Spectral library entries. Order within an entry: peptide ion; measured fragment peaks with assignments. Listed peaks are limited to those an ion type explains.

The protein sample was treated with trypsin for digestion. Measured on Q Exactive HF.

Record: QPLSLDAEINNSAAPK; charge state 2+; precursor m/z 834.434
(129.102,91) (y1-H2O)
(130.087,13) (y1-NH3)
(147.113,25) (y1)
(208.108,13) (b2-H2O)
(209.092,21) (b2-NH3)
(226.118,26) (b2)
(226.154,21) (y2-H2O)
(244.165,100) (y2)
(298.141,12) (SLD-H2O internal)
(315.203,29) (y3)
(316.152,14) (SLD internal)
(409.207,19) (b4-NH3)
(473.269,11) (y5)
(636.340,13) (b6-H2O)
(637.323,13) (b6-NH3)
(701.354,19) (y7)
(836.410,26) (b8-H2O)
(1014.521,12) (y10)
(1129.538,15) (y11)
Probability: 0.99

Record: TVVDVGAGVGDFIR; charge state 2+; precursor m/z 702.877
(120.081,41) (imm. F)
(173.128,100) (a2)
(175.119,21) (y1)
(201.124,73) (b2)
(435.272,28) (y3)
(763.412,19) (y7)
(891.466,52) (y9)
(990.533,18) (y10)
(1105.554,18) (y11)
Probability: 0.99

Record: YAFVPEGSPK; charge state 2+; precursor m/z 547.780
(120.081,100) (imm. F)
(129.102,51) (y1-H2O)
(130.086,5) (y1-NH3)
(136.076,96) (imm. Y)
(147.113,10) (y1)
(169.134,12) (VP-CO internal)
(185.092,6) (SP internal)
(191.118,5) (AF-CO internal)
(197.128,11) (VP internal)
(199.108,9) (PE-CO internal)
(207.113,40) (a2)
(219.114,5) (AF internal)
(226.155,8) (y2-H2O)
(227.102,9) (PE internal)
(235.108,48) (b2)
(244.166,27) (y2)
(284.126,9) (PEG internal)
(307.660,5) (y6++)
(370.210,7) (y4-H2O)
(371.157,11) (PEGS internal)
(382.177,8) (b3)
(388.220,10) (y4)
(596.305,11) (y6-H2O)
(614.316,46) (y6)
(713.383,8) (y7)
(860.459,5) (y8)
Probability: 0.99